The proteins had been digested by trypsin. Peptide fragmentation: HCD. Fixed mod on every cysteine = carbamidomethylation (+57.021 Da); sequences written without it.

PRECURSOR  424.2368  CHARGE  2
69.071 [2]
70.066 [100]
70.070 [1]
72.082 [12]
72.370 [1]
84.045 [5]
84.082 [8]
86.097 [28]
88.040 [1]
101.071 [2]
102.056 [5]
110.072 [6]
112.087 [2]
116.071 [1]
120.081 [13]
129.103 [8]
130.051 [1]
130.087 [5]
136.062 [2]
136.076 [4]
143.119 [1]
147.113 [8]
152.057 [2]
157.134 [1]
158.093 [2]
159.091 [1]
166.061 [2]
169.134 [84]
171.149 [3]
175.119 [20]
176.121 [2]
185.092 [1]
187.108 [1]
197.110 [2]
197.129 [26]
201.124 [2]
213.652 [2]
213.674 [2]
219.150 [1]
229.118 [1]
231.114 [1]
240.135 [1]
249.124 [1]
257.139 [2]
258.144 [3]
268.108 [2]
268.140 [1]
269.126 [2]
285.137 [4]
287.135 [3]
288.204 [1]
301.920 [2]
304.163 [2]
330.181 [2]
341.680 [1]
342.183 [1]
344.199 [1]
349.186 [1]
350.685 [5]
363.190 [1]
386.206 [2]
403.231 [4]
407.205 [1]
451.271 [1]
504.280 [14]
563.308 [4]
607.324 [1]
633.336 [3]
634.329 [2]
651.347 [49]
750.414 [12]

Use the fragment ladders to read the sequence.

Precursor m/z = 424.2368, charge = 2+, neutral mass = 846.459 Da.

y-ion series, C-terminus onward, starting at 19.018 (water plus a proton):
y1 175.119: +156.101 = R
y2 304.163: +129.044 = E
y3 403.231: +99.068 = V
y4 504.280: +101.049 = T
y5 651.347: +147.067 = F
y6 750.414: +99.067 = V
MH+ - last y ion: 97.05 = P

The b ions, taken from the N-terminus, build up from a proton (1.007):
b2 197.129: +196.122 = a gap that may be P + V (this step gives no order)
b3 344.199: +147.070 = F

Match: PVFTVER, calculated mass 846.460 Da.

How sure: secure, 99%
What each peak is:
70.066: immonium P
169.134: a2
651.347: y5
197.129: b2
175.119: y1
504.280: y4
120.081: immonium F
72.082: immonium V
750.414: y6
102.056: immonium E
84.045: immonium E-H2O
403.231: y3
287.135: y2-NH3
633.336: y5-H2O
201.124: int TV
112.087: immonium R-NH3
304.163: y2
158.093: y1-NH3
386.206: y3-NH3
176.121: y1 13C
229.118: int VE
231.114: int FT-H2O
344.199: b3
249.124: int FT